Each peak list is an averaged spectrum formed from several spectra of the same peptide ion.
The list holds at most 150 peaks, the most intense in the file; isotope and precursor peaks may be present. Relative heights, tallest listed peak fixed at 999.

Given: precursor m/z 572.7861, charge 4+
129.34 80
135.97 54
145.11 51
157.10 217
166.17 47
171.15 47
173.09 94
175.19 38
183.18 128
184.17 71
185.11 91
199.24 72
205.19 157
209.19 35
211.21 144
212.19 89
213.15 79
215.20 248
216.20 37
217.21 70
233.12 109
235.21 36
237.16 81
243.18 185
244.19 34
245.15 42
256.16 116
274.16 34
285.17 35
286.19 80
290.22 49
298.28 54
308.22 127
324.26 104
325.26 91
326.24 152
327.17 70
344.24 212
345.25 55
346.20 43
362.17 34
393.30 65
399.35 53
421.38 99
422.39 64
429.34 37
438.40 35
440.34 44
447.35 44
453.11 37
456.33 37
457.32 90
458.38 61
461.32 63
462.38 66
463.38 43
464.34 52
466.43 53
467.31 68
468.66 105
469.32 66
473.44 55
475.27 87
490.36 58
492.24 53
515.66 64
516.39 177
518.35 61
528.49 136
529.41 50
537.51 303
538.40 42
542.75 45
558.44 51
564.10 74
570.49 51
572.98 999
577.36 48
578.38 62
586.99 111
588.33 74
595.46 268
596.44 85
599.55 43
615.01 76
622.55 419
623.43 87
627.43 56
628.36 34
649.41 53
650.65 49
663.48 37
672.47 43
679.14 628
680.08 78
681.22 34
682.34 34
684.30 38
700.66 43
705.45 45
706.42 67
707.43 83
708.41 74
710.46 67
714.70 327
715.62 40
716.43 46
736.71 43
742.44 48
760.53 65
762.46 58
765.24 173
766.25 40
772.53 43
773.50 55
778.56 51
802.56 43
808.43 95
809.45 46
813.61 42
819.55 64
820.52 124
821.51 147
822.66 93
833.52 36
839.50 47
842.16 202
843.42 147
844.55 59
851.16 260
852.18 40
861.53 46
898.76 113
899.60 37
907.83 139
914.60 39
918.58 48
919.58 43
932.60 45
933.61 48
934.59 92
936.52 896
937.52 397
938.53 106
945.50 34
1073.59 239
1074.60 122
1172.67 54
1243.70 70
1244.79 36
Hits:
1. IETMLGDTAIAVHPEDERYK	99%
Mods: none | Chemical formula: C99H158N26O34S | Monoisotopic mass: 2287.1154 Da | Explained intensity: 43% | Order not shown by the fragments: I1-E2, G6-D7, R18-K20
Interpreted peaks: a2 (215.20) | b2 (243.18) | b3-H2O (326.24) | b3 (344.24) | b4-H2O (457.32) | y3 (466.43) | b4 (475.27) | y8^2 (537.51) | y4-H2O (577.36) | y9^2 (586.99) | b5 (588.33) | y4 (595.46) | y4 isotope (596.44) | y10^2 (622.55) | b6-H2O (627.43) | y11^2 (679.14) | y5 (710.46) | y12^2 (714.70) | b7-H2O (742.44) | y13^2 (765.24) | y6 (839.50) | y15-H2O^2 (842.16) | b8-H2O (843.42) | b8-H2O isotope (844.55) | y15^2 (851.16) | b8 (861.53) | y16^2 (907.83) | b9 (932.60) | y7 (936.52) | y7 isotope (937.52) | y8 (1073.59) | y8 isotope (1074.60) | y9 (1172.67) | y10 (1243.70) | y10 isotope (1244.79)

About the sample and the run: Species sampled: Zea mays. Fragmentation used: HCD. Fragment masses are of low resolution, good to about 0.5 m/z.